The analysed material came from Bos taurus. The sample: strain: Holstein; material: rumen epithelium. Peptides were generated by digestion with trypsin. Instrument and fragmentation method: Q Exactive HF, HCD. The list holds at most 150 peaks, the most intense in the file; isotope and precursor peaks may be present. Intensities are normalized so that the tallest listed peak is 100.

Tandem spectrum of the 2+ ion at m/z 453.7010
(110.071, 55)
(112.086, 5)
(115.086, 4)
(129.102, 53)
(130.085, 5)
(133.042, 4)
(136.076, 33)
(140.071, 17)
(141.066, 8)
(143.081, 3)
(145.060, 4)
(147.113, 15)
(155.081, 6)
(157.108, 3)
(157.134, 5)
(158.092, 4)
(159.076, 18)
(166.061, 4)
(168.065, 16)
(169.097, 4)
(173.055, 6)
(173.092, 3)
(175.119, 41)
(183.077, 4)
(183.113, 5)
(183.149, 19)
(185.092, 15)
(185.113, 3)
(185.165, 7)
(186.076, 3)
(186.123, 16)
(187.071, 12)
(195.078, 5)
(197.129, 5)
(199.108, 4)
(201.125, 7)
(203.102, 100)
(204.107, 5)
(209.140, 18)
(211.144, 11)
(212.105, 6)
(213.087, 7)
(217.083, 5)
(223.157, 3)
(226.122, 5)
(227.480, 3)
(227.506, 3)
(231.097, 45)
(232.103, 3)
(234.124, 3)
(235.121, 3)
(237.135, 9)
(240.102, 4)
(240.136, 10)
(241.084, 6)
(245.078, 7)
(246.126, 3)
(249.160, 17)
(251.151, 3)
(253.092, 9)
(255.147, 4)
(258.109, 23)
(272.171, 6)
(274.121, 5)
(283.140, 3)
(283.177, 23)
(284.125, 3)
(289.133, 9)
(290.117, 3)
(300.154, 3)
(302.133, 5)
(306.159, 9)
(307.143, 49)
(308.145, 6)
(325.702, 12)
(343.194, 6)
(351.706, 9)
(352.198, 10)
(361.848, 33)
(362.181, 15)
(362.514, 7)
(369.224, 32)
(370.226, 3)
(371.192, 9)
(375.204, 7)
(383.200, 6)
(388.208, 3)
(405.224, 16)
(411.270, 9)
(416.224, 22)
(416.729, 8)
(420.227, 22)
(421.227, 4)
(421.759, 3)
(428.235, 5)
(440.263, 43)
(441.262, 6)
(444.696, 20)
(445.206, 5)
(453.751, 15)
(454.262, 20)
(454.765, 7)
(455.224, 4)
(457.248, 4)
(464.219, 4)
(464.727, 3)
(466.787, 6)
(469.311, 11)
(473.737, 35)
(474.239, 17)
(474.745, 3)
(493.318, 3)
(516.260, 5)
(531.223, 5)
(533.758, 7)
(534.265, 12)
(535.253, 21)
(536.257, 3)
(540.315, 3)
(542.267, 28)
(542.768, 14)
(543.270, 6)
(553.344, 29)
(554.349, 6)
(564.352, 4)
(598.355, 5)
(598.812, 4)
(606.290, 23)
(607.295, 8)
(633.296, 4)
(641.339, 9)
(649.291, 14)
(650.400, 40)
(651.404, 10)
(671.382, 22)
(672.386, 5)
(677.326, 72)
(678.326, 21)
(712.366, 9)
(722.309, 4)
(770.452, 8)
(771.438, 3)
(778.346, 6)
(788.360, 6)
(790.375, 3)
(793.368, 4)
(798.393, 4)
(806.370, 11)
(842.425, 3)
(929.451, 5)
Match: QEDEVMR
Match probability: 90%
PTMs: none | Monoisotopic mass: 905.3913 Da | Mass error: -4.2 ppm | Backbone bonds with an ion: 6 of 6 | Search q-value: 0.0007 | Protein match: Actin-related protein 2/3 complex subunit 3 (ARPC3, Q3T035) | Protein positions: 124-130 | Species: Bos taurus | Precursor neutral mass: 905.387 Da
What each peak is: 112.086 R-NH3 immonium, 157.108 y1-H2O+, 158.092 y1-NH3+, 175.119 y1+, 240.102 b2-H2O+, 241.084 b2-NH3+, 258.109 b2+, 289.133 y2-NH3+, 306.159 y2+, 388.208 y3-NH3+, 405.224 y3+, 444.696 p-H2O++, 516.260 y4-H2O+, 534.265 y4+, 649.291 y5+, 778.346 y6+